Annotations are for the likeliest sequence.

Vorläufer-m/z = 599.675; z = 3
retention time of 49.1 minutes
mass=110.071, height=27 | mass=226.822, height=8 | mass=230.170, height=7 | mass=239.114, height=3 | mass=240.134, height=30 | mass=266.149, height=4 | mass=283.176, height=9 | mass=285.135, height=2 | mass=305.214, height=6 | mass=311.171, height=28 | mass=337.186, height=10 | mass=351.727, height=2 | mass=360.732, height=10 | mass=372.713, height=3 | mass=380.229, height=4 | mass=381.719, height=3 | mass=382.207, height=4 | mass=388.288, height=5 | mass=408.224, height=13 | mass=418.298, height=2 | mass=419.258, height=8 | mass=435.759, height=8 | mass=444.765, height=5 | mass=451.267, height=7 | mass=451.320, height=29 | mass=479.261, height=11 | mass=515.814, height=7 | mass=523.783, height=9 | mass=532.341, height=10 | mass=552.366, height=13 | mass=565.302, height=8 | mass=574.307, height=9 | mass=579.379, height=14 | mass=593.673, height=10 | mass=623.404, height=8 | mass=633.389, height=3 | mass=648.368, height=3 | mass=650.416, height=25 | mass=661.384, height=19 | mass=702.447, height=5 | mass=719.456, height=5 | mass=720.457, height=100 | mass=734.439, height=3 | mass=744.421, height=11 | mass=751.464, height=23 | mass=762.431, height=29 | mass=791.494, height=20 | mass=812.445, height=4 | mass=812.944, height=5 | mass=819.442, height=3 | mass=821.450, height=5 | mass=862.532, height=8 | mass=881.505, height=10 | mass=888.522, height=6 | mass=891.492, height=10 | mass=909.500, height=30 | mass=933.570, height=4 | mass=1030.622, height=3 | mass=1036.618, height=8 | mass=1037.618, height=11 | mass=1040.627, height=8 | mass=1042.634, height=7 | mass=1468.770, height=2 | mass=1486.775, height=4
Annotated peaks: y1 = 451.320, y2 = 579.379, y3 = 650.416, y4 = 751.464, y5 = 888.522, y5²⁺ = 444.765, b1 = 419.258, b2 = 532.341, b3 = 661.384, b4 = 762.431, b5 = 909.500, b6²⁺ = 523.783, b7²⁺ = 574.307, y4-NH3 = 734.439, y5-H2O²⁺ = 435.759, b4-H2O = 744.421, b5-H2O = 891.492, b7-H2O²⁺ = 565.302, a3 = 633.389, a5 = 881.505, precursor-H2O³⁺ = 593.673, internal HT = 239.114, internal FH = 285.135, imm H = 110.071, tag ion = 305.214
Sequences that fit:
1. [TMTpro]-NIETFHTAQK[TMTpro] 0.99
Modified residues: a TMTpro tag on the N-terminus and a TMTpro tag on K10; Theoretical neutral mass: 1796.0078 Da; Precursor neutral mass: 1796.003 Da; Residues whose order the peaks leave open: none

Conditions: The protease here was trypsin. The instrument was Orbitrap Fusion Lumos.